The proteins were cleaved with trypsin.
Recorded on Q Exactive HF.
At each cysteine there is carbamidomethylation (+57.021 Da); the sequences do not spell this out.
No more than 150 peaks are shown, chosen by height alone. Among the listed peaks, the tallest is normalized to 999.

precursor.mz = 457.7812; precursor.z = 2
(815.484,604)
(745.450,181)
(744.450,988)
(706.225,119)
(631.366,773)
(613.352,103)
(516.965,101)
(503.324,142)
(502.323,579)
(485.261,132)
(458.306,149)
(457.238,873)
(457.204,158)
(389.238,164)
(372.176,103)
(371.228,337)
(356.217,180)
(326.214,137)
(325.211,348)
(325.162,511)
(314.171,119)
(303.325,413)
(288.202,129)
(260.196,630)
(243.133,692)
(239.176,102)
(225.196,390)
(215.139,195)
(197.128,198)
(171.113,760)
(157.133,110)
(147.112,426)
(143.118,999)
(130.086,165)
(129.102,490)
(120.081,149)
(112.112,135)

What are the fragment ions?
* 147.112 = y(1) +K
* 260.196 = y(2) +L
* 389.238 = y(3) +E
* 502.323 = y(4) +L
* 631.366 = y(5) +E
* 744.450 = y(6) +I
* 815.484 = y(7) +A
* 171.113 = b(2) +VA
* 129.102 = y(1)-H2O
* 130.086 = y(1)-NH3
* 371.228 = y(3)-H2O
* 613.352 = y(5)-H2O
* 143.118 = a(2)
* 215.139 = internal IE-CO
* 243.133 = internal IE
* 314.171 = internal AIE
* 356.217 = internal IEL
* 372.176 = internal ELE
* 485.261 = internal IELE
* 503.324 = y(4) iso1
* 745.450 = y(6) iso1

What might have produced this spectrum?
VAIELELK [confident]

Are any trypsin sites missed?
None were missed.

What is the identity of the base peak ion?
mz=143.118; ion=a(2); description=the first 2 residues (VA), charge 1+, minus CO

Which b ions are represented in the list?
b2.